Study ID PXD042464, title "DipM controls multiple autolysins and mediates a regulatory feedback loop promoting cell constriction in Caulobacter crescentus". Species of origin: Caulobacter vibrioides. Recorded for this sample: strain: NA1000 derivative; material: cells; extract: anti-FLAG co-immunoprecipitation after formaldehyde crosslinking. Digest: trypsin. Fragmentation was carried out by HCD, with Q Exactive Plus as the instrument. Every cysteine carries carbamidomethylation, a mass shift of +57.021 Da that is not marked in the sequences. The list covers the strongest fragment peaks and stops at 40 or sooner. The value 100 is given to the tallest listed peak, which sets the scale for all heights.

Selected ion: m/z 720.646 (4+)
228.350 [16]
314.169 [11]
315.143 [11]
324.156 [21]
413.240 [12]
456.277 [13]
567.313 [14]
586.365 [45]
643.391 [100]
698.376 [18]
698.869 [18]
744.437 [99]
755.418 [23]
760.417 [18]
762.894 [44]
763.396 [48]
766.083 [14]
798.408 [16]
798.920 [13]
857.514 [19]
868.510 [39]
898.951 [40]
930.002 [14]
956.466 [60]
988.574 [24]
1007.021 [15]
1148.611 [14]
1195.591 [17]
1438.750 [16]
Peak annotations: 314.169 internal ALE, 324.156 internal PPE, 413.240 b4, 567.313 b6-H2O, 586.365 y6, 643.391 y7, 744.437 y8, 857.514 y9, 930.002 y19++, 988.574 y10
Best match: VALEATPPELASDIADKGIMLTGGGALLR 90%
Modified residues: none; Molecular formula: C126H215N33O41S; Calculated monoisotopic mass: 2878.5474 Da; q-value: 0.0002; Protein match: Cell shape-determining protein MreB (mreB, A0A0H3C7V4); Measured neutral mass: 2878.555 Da; Order not fixed by the main ion series: V1-E4, A5-L10, A11-I19, G24-R29